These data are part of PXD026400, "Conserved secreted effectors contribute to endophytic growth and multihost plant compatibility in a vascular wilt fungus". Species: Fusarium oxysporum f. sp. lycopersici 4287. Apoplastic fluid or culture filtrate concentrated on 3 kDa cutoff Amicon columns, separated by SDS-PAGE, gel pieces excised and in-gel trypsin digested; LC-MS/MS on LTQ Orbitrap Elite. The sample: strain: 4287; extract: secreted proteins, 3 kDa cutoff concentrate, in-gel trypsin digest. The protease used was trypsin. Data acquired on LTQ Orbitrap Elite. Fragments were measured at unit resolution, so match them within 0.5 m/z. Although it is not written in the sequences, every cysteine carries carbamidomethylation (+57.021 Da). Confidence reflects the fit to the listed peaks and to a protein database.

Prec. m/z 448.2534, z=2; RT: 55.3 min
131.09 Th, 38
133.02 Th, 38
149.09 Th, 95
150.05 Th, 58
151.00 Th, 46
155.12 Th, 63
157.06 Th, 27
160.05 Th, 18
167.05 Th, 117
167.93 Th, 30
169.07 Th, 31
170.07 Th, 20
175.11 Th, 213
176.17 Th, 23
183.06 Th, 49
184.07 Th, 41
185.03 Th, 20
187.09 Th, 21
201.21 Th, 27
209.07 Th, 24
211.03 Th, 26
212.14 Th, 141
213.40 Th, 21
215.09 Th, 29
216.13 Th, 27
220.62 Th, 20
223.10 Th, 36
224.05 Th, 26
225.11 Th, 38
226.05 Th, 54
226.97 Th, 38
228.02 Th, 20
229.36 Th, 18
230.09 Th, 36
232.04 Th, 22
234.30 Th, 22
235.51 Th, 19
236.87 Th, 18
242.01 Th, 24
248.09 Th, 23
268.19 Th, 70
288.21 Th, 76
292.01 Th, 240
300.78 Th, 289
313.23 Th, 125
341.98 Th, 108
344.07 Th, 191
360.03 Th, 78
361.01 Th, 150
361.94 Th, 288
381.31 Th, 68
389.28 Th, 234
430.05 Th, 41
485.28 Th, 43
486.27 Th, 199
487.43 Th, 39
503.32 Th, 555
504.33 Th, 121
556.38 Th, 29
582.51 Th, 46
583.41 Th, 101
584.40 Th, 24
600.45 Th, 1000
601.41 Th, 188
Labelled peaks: 155.12: a2 | 175.11: y1 | 183.06: b2 | 268.19: a3 | 288.21: y2 | 300.78: y5 2+ | 389.28: y3 | 485.28: y4-H2O | 486.27: y4-NH3 | 487.43: y4-NH3 isotope | 503.32: y4 | 504.33: y4 isotope | 583.41: y5-NH3 | 584.40: y5-NH3 isotope | 600.45: y5 | 601.41: y5 isotope
Peptide candidates:
- (pyro)-QAIPNTIR (confidence 0.99)
Mods: cyclisation to pyroglutamate on the N-terminus
Chemical formula: C39H66N12O12
Monoisotopic mass: 894.4923 Da
Mass error: -0.1 ppm
Share of listed intensity explained: 55%
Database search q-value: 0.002
Source protein: WSC domain-containing protein (FOXG_02477, A0A0J9UF35)
Protein positions: 408-415
Neutral mass: 894.492 Da
Stretches of unproven order: Q1-A2